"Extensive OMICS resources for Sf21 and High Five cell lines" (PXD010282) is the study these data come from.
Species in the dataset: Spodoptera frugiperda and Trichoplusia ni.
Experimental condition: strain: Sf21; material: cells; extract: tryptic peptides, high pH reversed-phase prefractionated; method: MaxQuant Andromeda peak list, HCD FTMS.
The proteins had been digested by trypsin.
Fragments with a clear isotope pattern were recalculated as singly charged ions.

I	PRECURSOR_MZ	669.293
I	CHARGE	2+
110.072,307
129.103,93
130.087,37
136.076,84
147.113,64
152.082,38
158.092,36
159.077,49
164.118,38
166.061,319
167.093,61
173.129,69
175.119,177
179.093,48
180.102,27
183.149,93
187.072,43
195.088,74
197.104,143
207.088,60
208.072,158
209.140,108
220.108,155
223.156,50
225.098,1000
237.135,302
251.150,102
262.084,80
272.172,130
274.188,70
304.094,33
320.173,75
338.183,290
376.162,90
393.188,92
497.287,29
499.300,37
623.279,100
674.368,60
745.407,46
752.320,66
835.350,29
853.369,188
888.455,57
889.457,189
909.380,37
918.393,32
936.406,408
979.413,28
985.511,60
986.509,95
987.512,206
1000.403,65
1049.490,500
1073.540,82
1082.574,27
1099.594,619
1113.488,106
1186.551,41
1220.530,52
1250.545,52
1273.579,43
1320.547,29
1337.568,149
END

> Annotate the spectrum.
| m/z | ion |
|---|---|
| 110.07 | imm(H) |
| 158.09 | y1-NH3 |
| 175.12 | y1 |
| 197.10 | a2 |
| 207.09 | b2-H2O |
| 225.10 | b2 |
| 320.17 | b3-H2O |
| 338.18 | b3 |
| 376.16 | y2-NH3 |
| 393.19 | y2 |
| 623.28 | y4 |
| 752.32 | y5 |
| 835.35 | y6-H2O |
| 853.37 | y6 |
| 936.41 | y7-CH4SO |
| 1000.40 | y7 |
| 1049.49 | y8-CH4SO |
| 1113.49 | y8 |
| 1186.55 | y9-CH4SO |
| 1250.55 | y9 |

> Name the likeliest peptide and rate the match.
- SHLM(ox)TETEW(diox)R 0.90

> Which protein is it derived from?
Cyclin-dependent kinases regulatory subunit (LOC118277798, A0A2H1VH89, Spodoptera frugiperda), residues 35 to 44; number of other genes with the same peptide: 1.